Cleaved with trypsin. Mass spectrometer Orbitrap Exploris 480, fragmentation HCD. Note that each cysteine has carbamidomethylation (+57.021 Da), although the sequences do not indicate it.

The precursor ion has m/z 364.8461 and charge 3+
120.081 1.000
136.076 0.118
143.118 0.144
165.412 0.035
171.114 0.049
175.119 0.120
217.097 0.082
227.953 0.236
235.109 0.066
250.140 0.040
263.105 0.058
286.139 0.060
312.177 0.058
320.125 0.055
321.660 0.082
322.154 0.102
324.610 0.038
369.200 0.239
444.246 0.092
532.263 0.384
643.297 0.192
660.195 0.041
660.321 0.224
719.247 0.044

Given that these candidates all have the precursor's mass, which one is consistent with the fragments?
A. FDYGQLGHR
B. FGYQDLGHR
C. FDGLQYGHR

C, FDGLQYGHR. How many b and y ions does each candidate match? 4 for A, 3 for B and 7 for C.

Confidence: 99%
Fragment ions:
y(1): 175.12
y(2): 312.18
y(3): 369.20
y(4): 532.26
y(5): 660.32
b(2): 263.11
b(3): 320.13
y(5)-NH3: 643.30
y(5)-NH3^2: 322.15
a(2): 235.11
GL-CO internal: 143.12
GL internal: 171.11
DGL internal: 286.14
imm F: 120.08
imm Y: 136.08